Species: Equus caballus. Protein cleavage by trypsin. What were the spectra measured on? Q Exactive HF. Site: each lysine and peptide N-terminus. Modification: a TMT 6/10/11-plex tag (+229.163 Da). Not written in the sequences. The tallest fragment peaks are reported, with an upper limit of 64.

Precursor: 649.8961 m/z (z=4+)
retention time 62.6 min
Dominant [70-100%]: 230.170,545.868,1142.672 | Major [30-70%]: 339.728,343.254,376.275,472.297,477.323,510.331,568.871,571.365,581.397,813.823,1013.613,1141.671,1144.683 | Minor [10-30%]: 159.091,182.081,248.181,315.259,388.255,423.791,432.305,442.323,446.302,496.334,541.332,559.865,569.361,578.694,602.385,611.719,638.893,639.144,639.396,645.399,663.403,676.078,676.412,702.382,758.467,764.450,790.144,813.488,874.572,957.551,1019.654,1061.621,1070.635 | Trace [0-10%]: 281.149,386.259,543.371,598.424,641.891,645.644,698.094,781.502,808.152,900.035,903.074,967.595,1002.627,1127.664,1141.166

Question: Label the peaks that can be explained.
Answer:
ion	m/z
y(1) +K	376.275
y(2) +T	477.323
y(3) +W	663.403
y(4) +T	764.450
y(7) +PTV	1061.621
y(9)^2+ +PK	758.467
y(14)^2+	1013.613
y(14)^3+	676.078
y(16)^2+ +EV	1127.664
b(1) +I	343.254
b(2) +E	472.297
b(3) +V	571.365
b(5) +PI	781.502
b(8)^2+ +SGR	541.332
b(12)^3+	578.694
b(13)^3+ +V	611.719
b(14)^2+ +T	967.595
b(14)^3+	645.399
y(12)-17^2+	900.035
a(1)	315.259
a(3)	543.371
p-17^4+	645.644
W immonium	159.091
cleaved tag	230.170
y(14)^3+ isotope	676.412

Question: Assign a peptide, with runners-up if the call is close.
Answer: {"IEVPISGRPKPTVTWTK": "very high"}

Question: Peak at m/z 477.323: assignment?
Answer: Peak m/z 477.323 -> y(2): the last 2 residues (TK), charge 1+.

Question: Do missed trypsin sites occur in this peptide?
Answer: No.

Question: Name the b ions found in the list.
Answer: b1, b2, b3, b5, b8, b12, b13 and b14.

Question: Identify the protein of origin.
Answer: Titin (TTN, A0A5F5PKC5), residues 24139 to 24155.